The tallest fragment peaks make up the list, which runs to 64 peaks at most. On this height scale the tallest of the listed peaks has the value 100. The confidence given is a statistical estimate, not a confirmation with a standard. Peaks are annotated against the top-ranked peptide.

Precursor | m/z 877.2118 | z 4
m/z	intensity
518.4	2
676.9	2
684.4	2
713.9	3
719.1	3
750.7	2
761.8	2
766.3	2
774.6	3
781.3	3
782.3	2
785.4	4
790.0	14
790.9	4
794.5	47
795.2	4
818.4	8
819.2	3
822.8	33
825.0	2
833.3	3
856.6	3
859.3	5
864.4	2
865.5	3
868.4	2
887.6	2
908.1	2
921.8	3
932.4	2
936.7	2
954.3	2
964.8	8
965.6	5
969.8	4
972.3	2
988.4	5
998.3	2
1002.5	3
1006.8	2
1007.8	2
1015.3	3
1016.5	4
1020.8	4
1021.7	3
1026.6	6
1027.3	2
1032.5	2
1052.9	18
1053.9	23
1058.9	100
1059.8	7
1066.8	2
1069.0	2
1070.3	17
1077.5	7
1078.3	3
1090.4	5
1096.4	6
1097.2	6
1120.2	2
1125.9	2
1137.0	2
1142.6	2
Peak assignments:
- 518.4: y4
- 774.6: y7
- 887.6: y8
- 1070.3: y21²⁺
- 1058.9: y30³⁺
- 964.8: y19²⁺ or y27³⁺
Peptide matches:
1. FALPNAEVM(+15.99)IHQPLGGAQGQATEIEIAANHILK(+8.01) (prob. 85%)
Modifications: oxidation on M9 and a heavy SILAC label on K33
Molecular formula: C149[13C]6H249N41[15N]2O47S
Theoretical neutral mass: 3504.8279 Da
Cleavages seen: 5 of 32
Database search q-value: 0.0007
Precursor neutral mass: 3504.818 Da

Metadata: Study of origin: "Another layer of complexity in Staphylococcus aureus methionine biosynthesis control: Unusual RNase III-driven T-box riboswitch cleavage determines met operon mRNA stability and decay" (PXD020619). The specimen is from Staphylococcus aureus subsp. aureus str. Newman. Protease: trypsin. Fragmentation | CID. The fragment scans are low resolution (about ±0.5 m/z).